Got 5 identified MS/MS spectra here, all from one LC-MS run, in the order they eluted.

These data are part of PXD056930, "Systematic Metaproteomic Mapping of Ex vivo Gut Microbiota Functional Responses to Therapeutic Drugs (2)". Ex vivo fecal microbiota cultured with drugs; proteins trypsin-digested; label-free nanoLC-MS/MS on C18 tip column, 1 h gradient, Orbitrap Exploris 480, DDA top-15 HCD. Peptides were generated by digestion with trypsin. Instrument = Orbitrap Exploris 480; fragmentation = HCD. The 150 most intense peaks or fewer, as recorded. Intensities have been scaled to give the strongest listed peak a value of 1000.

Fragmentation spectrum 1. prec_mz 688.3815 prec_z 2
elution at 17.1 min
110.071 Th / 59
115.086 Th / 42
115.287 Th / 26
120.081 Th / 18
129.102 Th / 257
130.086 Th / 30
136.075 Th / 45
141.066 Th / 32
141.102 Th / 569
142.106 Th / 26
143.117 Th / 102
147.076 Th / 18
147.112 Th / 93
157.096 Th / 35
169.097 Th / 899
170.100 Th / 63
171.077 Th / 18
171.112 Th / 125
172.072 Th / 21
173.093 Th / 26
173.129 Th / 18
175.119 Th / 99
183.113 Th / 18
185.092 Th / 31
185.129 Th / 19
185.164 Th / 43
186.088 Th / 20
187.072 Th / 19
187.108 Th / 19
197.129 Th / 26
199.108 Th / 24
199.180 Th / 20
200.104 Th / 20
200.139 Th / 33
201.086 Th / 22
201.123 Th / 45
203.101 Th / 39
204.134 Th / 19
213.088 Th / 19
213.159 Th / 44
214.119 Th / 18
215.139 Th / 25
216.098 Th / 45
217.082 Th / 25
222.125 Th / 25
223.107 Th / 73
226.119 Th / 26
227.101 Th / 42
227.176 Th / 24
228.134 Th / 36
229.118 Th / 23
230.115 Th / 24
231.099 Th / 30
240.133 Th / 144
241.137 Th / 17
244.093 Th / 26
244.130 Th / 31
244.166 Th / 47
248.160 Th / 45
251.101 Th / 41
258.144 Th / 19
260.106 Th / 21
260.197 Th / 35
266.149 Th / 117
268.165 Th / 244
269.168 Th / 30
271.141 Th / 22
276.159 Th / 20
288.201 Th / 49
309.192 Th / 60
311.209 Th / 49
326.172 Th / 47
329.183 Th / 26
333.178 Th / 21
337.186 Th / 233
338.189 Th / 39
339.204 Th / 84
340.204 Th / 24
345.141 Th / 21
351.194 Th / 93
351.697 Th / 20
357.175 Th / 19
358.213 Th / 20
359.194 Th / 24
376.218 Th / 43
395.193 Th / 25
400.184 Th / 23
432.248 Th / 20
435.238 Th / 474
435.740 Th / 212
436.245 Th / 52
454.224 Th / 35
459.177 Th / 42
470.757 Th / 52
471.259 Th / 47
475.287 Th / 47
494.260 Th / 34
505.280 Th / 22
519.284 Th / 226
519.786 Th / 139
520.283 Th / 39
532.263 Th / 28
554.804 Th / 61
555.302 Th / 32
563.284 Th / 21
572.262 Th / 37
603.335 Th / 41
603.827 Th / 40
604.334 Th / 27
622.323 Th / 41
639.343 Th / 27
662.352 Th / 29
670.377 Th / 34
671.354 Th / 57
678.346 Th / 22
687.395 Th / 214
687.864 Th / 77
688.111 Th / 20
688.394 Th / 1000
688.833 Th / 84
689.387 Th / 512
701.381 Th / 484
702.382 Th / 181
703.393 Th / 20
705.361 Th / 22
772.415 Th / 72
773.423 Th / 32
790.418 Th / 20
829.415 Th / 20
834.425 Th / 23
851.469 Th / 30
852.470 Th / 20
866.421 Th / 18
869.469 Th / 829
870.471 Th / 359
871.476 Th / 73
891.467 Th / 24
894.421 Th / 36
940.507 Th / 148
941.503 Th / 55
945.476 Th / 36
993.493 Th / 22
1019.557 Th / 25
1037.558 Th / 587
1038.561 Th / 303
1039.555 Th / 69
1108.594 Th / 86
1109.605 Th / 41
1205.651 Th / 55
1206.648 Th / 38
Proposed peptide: VAPAPAPAPEVQTK
Reliability: near certain
Competing matches: none
Explained peaks: y1-H2O = 129.102; y1-NH3 = 130.086; int AP-CO = 141.102; int AP-CO iso1 = 142.106; a2 = 143.117; y1 = 147.112; int AP = 169.097; int AP iso1 = 170.100; b2 = 171.112; int PE-CO = 199.108; int VQ-CO = 200.139; int EV-CO = 201.123; int PE = 227.101; int VQ = 228.134; int EV = 229.118; int QT = 230.115; int APA = 240.133; int APA iso1 = 241.137; y2 = 248.160; int PAP = 266.149; b3 = 268.165; b3 iso1 = 269.168; a4 = 311.209; int PEV = 326.172; int VQT = 329.183; int APAP = 337.186; int APAP iso1 = 338.189; b4 = 339.204; b4 iso1 = 340.204; int EVQ = 357.175; y3-H2O = 358.213; y3-NH3 = 359.194; y3 = 376.218; int PAPE = 395.193; y8²⁺ = 435.238; y8²⁺ iso1 = 435.740; y8²⁺ iso2 = 436.245; y9²⁺ = 470.757; y9²⁺ iso1 = 471.259; y4 = 475.287; int PAPEV = 494.260; y10²⁺ = 519.284; y10²⁺ iso1 = 519.786; y10²⁺ iso2 = 520.283; y11²⁺ = 554.804; y11²⁺ iso1 = 555.302; int PAPAPE = 563.284; y12²⁺ = 603.335; y6 = 701.381; y6 iso1 = 702.382; y7 = 772.415; y7 iso1 = 773.423; y8-H2O = 851.469; y8-H2O iso1 = 852.470; y8 = 869.469; y8 iso1 = 870.471; y8 iso2 = 871.476; y9 = 940.507; y9 iso1 = 941.503; y10-H2O = 1019.557; y10 = 1037.558; y10 iso1 = 1038.561; y11 = 1108.594; y11 iso1 = 1109.605; y12 = 1205.651; y12 iso1 = 1206.648

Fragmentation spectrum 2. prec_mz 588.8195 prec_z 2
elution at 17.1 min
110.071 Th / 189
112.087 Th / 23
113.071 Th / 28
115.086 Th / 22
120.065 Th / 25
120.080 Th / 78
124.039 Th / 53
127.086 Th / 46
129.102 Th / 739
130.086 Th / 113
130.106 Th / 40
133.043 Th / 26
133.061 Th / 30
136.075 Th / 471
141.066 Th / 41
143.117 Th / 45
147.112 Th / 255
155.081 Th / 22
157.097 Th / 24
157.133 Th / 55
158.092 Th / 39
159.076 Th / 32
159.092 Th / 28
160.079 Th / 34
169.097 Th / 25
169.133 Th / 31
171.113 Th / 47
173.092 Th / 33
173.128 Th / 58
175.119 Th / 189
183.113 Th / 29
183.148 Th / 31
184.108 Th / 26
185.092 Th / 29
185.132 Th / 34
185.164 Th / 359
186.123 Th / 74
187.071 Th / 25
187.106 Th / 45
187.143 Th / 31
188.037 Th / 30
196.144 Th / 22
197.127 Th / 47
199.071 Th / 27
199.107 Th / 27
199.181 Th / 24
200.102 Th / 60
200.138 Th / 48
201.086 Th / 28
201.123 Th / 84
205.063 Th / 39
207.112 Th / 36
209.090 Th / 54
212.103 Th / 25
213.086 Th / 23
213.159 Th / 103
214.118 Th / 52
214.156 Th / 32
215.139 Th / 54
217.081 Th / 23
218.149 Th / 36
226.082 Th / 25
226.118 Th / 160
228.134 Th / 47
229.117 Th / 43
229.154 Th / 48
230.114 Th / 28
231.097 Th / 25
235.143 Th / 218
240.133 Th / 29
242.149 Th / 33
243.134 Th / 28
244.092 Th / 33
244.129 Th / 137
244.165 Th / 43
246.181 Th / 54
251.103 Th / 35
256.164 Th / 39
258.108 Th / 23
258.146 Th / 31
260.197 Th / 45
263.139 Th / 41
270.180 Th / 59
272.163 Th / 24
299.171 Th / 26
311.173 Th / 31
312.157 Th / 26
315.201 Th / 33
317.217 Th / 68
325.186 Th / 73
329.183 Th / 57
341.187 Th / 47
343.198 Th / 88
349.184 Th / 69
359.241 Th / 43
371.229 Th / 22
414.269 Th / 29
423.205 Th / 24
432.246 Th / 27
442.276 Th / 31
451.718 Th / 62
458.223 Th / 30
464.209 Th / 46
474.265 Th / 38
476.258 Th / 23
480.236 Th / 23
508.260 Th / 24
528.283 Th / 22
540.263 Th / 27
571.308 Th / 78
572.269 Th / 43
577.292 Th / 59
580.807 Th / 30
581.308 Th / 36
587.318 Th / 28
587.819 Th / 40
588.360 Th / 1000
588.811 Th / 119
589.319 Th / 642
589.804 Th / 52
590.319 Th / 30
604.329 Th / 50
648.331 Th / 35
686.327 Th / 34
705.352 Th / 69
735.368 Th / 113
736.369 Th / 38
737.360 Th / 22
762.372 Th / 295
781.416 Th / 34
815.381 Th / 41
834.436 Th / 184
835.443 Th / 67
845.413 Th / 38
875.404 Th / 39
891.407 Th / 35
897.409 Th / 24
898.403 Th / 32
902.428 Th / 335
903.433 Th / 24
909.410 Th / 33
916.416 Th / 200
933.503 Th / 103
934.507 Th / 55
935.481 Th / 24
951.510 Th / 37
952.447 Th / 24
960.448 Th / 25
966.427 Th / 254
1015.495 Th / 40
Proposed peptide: DKVVMTADAVK
Reliability: near certain
Competing matches: none
Explained peaks: y1-H2O = 129.102; y1-NH3 = 130.086; y1-H2O iso1 = 130.106; y1 = 147.112; b2-H2O = 226.118; y2-NH3 = 229.154; b2 = 244.129; y2 = 246.181; a3 = 315.201; y3 = 317.217; b3-H2O = 325.186; b3 = 343.198; y4 = 432.246; y6 = 604.329; y7 = 735.368; y7 iso1 = 736.369; y8 = 834.436; y8 iso1 = 835.443; y9 = 933.503; y9 iso1 = 934.507

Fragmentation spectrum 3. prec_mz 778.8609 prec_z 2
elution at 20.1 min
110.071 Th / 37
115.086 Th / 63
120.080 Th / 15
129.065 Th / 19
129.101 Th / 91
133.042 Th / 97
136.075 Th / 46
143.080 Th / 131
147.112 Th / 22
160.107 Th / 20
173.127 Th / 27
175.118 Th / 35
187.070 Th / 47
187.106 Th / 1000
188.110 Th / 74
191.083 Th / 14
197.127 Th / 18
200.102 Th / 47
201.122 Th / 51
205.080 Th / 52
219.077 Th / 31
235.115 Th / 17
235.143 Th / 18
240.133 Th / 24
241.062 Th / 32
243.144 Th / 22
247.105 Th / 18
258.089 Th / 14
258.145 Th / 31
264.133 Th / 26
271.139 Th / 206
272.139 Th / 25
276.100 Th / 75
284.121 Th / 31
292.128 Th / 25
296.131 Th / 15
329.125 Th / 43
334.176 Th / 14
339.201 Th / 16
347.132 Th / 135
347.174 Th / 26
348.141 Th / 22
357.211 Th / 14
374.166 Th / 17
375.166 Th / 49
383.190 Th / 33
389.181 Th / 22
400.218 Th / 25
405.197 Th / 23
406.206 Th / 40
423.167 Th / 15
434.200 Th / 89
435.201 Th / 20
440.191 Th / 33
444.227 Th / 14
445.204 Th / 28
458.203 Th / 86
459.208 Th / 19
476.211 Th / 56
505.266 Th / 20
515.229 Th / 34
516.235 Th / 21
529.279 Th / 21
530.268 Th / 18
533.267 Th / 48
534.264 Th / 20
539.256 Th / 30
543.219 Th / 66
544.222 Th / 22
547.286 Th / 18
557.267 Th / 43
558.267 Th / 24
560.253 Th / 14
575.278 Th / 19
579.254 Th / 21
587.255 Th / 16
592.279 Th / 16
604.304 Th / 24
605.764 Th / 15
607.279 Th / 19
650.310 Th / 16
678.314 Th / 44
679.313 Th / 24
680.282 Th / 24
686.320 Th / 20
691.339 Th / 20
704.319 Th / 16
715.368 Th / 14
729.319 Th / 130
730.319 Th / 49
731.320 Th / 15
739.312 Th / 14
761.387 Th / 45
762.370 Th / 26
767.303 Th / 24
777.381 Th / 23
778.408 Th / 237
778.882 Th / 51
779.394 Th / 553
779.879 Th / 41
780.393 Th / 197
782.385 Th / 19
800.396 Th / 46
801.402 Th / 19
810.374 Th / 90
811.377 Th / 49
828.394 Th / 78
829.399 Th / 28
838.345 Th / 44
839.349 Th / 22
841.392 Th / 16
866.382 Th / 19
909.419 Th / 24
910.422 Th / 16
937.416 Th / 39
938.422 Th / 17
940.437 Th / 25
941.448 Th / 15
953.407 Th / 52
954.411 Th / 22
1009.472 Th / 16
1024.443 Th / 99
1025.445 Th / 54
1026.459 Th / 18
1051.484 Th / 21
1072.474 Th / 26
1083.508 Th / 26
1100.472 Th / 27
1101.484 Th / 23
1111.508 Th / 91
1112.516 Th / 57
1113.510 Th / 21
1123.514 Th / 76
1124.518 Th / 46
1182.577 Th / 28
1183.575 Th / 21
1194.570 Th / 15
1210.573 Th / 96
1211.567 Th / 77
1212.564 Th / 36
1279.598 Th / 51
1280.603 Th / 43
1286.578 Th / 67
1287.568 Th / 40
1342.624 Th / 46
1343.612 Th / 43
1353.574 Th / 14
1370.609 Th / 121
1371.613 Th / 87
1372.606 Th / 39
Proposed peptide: AAQYVASHPGEVC(cam)PA
Reliability: near certain
Competing matches: none
Explained peaks: immonium H = 110.071; a2 = 115.086; immonium C(cam) = 133.042; immonium Y = 136.075; b2 = 143.080; int GE = 187.070; y2 = 187.106; y2 iso1 = 188.110; int AQ = 200.102; int VAS-H2O = 240.133; a3 = 243.144; int C(cam)P = 258.089; int VAS = 258.145; int QY-CO = 264.133; b3 = 271.139; int PGE = 284.121; int QY = 292.128; int ASH = 296.131; y3-H2O = 329.125; int YVA = 334.176; y3 = 347.132; int PGEV = 383.190; a4 = 406.206; b4 = 434.200; b4 iso1 = 435.201; b5 = 533.267; int PGEVC(cam) = 543.219; int PGEVC(cam) iso1 = 544.222; b6 = 604.304; b7 = 691.339; y7 = 729.319; y7 iso1 = 730.319; y7 iso2 = 731.320; a8 = 800.396; a8 iso1 = 801.402; b8 = 828.394; b8 iso1 = 829.399; y8 = 866.382; y9 = 953.407; y9 iso1 = 954.411; y10 = 1024.443; y10 iso1 = 1025.445; a11 = 1083.508; b11 = 1111.508; b11 iso1 = 1112.516; b11 iso2 = 1113.510; y11 = 1123.514; y11 iso1 = 1124.518; a12 = 1182.577; a12 iso1 = 1183.575; b12 = 1210.573; b12 iso1 = 1211.567; b12 iso2 = 1212.564; y12 = 1286.578; b13-NH3 = 1353.574; b13 = 1370.609; b13 iso1 = 1371.613; b13 iso2 = 1372.606

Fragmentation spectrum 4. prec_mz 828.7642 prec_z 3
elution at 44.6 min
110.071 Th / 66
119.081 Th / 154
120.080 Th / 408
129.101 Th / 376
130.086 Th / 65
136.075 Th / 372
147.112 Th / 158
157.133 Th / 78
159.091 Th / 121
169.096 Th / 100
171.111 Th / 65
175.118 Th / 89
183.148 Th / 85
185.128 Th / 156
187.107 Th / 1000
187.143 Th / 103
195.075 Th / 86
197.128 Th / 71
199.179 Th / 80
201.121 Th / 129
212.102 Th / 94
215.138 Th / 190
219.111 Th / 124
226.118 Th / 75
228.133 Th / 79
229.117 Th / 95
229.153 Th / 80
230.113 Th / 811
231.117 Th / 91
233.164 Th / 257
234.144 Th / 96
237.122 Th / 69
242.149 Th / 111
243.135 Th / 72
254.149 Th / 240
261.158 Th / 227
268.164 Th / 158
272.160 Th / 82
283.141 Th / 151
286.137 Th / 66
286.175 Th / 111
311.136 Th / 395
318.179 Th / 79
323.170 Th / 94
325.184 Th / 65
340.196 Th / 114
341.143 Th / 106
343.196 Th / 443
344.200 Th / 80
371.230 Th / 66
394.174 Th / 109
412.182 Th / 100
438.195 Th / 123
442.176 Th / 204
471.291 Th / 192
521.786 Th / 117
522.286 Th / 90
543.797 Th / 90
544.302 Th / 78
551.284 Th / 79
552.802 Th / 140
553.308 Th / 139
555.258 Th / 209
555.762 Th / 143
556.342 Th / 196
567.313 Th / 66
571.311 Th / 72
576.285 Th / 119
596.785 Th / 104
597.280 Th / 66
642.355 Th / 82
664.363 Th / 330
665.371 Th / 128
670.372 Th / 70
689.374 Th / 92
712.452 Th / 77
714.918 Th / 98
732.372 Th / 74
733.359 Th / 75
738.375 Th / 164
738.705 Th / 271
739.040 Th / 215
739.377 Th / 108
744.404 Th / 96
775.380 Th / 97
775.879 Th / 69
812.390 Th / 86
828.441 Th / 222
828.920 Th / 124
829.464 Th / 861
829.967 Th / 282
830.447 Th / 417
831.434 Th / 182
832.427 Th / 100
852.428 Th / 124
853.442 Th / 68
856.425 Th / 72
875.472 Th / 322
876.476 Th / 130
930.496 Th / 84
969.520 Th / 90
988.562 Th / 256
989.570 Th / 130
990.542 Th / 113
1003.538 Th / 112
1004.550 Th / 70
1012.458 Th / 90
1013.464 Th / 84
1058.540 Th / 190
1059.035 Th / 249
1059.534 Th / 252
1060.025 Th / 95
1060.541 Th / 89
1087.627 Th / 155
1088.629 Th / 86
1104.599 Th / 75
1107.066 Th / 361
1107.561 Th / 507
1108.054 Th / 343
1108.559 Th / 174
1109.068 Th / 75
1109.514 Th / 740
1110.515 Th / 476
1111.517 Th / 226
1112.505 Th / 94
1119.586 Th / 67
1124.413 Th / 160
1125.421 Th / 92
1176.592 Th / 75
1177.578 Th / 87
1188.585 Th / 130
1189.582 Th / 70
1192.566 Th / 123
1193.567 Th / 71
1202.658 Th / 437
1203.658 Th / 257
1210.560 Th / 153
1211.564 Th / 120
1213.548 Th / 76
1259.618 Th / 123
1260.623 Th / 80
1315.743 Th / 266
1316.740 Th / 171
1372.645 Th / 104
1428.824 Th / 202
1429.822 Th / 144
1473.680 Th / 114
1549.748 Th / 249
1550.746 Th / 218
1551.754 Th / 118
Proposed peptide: ASLPPAGDILPNKTPC(cam)YITGWGR
Reliability: very likely
Competing matches: none
Explained peaks: immonium Y = 136.075; immonium W = 159.091; y1 = 175.118; int PAG = 226.118; b3-H2O = 254.149; b3 = 272.160; int GDI = 286.137; int PPAG = 323.170; int LPN = 325.184; int PNK = 340.196; int PAGD = 341.143; int PPAGD = 438.195; y9²⁺ = 555.258; y9²⁺ iso1 = 555.762; int PAGDIL = 567.313; y5 = 576.285; y10-H2O²⁺ = 596.785; y10-NH3²⁺ = 597.280; y6 = 689.374; y20³⁺ = 738.375; y20³⁺ iso1 = 738.705; y20³⁺ iso2 = 739.040; y20³⁺ iso3 = 739.377; y13²⁺ = 775.380; y13²⁺ iso1 = 775.879; y7 = 852.428; y8 = 1012.458; y8 iso1 = 1013.464; y19²⁺ = 1058.540; y19²⁺ iso1 = 1059.035; y19²⁺ iso2 = 1059.534; y20²⁺ = 1107.066; y20²⁺ iso1 = 1107.561; y20²⁺ iso2 = 1108.054; y20²⁺ iso3 = 1108.559; y9 = 1109.514; y9 iso1 = 1110.515; y9 iso2 = 1111.517; y10-H2O = 1192.566; y10-H2O iso1 = 1193.567; y10 = 1210.560; y10 iso1 = 1211.564; y13 = 1549.748; y13 iso1 = 1550.746; y13 iso2 = 1551.754

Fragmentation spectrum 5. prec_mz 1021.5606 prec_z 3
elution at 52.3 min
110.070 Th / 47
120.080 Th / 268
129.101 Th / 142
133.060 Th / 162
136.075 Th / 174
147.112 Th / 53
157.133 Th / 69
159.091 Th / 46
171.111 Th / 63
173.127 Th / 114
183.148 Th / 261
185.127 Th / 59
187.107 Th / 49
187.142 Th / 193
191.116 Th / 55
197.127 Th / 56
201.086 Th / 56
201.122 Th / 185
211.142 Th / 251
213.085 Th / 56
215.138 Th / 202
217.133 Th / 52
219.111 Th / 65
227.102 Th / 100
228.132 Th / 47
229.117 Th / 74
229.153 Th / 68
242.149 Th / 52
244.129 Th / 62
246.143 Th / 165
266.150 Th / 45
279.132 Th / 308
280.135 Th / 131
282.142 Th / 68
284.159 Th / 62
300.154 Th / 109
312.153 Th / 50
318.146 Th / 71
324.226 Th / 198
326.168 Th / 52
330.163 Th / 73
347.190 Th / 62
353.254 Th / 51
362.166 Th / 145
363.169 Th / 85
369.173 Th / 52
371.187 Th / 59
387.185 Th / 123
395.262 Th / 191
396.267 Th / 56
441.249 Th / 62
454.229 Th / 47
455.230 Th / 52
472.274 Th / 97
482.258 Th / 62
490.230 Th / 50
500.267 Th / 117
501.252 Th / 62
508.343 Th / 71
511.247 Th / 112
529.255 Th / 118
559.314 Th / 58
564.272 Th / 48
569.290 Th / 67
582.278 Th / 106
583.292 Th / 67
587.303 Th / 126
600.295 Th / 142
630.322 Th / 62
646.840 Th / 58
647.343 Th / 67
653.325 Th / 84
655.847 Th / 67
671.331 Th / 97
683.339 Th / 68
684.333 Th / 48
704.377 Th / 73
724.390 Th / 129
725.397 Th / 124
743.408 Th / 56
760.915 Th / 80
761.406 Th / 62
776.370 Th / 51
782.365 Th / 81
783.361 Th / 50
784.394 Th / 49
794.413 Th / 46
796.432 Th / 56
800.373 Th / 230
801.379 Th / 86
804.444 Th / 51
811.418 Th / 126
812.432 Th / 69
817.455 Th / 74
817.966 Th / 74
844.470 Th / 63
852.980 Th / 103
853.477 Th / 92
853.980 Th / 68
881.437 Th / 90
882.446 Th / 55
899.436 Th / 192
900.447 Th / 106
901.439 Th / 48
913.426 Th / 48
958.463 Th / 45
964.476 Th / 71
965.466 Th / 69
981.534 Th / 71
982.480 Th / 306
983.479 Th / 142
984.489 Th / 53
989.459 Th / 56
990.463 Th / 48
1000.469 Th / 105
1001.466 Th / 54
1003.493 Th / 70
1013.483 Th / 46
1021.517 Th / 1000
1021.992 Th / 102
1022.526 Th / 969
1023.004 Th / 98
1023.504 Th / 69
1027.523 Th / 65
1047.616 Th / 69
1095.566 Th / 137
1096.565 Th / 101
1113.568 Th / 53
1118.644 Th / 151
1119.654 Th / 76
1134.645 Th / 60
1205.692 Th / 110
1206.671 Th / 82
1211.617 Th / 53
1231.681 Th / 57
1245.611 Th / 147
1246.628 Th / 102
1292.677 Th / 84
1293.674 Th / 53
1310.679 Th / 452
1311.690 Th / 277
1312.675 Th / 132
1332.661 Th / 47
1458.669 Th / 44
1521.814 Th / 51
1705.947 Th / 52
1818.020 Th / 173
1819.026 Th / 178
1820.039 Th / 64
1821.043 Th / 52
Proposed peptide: SLEGLSPTNKPSVPILAIPTTAGTAAEVTIN
Reliability: near certain
Competing matches: none
Explained peaks: y1 = 133.060; a2 = 173.127; b2 = 201.122; y2-H2O = 228.132; y2-NH3 = 229.117; int TAA = 244.129; y2 = 246.143; int PSV-H2O = 266.150; int LEG-H2O = 282.142; int PSV = 284.159; int LEG = 300.154; b3-H2O = 312.153; int PIL = 324.226; b3 = 330.163; y3 = 347.190; b4-H2O = 369.173; int PTTA = 371.187; b4 = 387.185; int PILA = 395.262; int PILA iso1 = 396.267; a5 = 472.274; b5-H2O = 482.258; b5 = 500.267; int PILAI = 508.343; int PTTAGT = 529.255; b6-H2O = 569.290; b6 = 587.303; b13-H2O²⁺ = 646.840; b13-H2O²⁺ iso1 = 647.343; b13²⁺ = 655.847; b14²⁺ = 704.377; b15²⁺ = 760.915; b16²⁺ = 817.455; b17²⁺ = 852.980; b17²⁺ iso1 = 853.477; b17²⁺ iso2 = 853.980; b9-H2O = 881.437; b9-H2O iso1 = 882.446; b9 = 899.436; b9 iso1 = 900.447; b10 = 1027.523; b12 = 1211.617; y13 = 1245.611; b13-H2O = 1292.677; b13-H2O iso1 = 1293.674; b13 = 1310.679; b13 iso1 = 1311.690; b18 = 1818.020; b18 iso1 = 1819.026; b18 iso2 = 1820.039; b18 iso3 = 1821.043